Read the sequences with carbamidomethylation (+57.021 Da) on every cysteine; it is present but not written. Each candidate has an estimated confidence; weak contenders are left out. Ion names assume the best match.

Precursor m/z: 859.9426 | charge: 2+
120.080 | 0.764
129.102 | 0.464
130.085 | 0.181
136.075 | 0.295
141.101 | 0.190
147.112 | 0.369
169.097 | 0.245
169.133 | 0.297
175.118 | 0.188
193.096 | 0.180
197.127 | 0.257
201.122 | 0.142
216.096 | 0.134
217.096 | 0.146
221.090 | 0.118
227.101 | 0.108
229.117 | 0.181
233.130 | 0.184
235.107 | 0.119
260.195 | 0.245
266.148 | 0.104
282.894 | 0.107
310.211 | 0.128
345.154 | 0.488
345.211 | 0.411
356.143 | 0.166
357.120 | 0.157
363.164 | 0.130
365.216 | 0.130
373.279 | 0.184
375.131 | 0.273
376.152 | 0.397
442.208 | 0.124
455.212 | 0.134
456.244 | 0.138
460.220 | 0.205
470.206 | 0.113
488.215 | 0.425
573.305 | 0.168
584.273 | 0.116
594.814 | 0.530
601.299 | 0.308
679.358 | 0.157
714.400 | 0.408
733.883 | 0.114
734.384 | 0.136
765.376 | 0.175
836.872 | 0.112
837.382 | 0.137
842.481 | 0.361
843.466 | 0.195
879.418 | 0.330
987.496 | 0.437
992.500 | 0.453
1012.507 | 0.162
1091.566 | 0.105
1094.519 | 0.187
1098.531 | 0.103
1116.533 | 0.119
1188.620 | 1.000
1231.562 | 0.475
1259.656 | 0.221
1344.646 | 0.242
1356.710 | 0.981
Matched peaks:
- y1, 147.112
- y3, 345.211
- y6, 765.376
- y7, 879.418
- y8, 992.500
- y9, 1091.566
- y10, 1188.620
- y10(2+), 594.814
- y11, 1259.656
- y12, 1356.710
- b2, 235.107
- b3, 363.164
- b4, 460.220
- y1-18, 129.102
- y1-17, 130.085
- y4-17, 456.244
- y13-18(2+), 733.883
- b2-18, 217.096
- b3-18, 345.154
- b4-18, 442.208
- int PA-28, 141.101
- int PA, 169.097
- int PV-28, 169.133
- int PV, 197.127
- int SQ, 216.096
- int PAP, 266.148
- int PVI, 310.211
- int PAPV, 365.216
- F immonium, 120.080
- Y immonium, 136.075
- y13-18(2+)+i, 734.384
Assignment: FSQPAPVINYEQPTK, confident, 99%
Modified residues: none; Formula: C79H119N19O24; Bond coverage: 10 of 14; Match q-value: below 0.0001; Residues the ladder does not order: F1-S2, Y10-Q12, P13-T14
Probably co-isolated: VEM[+15.9949]IDEGSEPEEVIK (2+), giving b2 229.117, y2 260.195, b3 376.152, y6 714.400, y9 987.496, y10 1116.533, y11 1231.562, y12 1344.646

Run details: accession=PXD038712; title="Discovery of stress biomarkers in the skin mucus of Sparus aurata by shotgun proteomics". The sample was taken from Sparus aurata. The protease used was trypsin. Note that the instrument was Q Exactive.